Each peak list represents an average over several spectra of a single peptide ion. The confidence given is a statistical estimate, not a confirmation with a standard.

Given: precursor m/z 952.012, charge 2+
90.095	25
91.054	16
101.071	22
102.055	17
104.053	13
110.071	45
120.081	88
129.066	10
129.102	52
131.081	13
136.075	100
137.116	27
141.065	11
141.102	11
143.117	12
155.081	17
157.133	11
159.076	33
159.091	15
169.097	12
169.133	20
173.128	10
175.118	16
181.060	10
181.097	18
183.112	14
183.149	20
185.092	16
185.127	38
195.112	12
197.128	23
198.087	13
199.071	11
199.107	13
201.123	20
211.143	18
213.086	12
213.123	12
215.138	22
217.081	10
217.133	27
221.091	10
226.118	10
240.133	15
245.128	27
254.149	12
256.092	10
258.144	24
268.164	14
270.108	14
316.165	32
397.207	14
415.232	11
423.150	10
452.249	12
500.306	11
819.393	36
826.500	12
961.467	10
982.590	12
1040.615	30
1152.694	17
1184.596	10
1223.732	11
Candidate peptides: {"SAVYGSDAIGGVVNIITTR[Label:13C(6)15N(4)]": 0.90}
Modified residues: a heavy SILAC label on R19
From protein: Vitamin B12 transporter BtuB (btuB, P06129)
Protein positions: 135-153
Protein's organism: Escherichia coli
Peak labels:
185.127  y1
500.306  y4
826.500  y7
982.590  y9
1152.694  y11
1223.732  y12
159.076  b2
258.144  b3
268.164  y2-H2O
141.065  b2-H2O
240.133  b3-H2O
131.081  a2
423.150  internal-YGSD
136.075  immonium Y

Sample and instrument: Derived from Escherichia coli. The fragmentation method was HCD.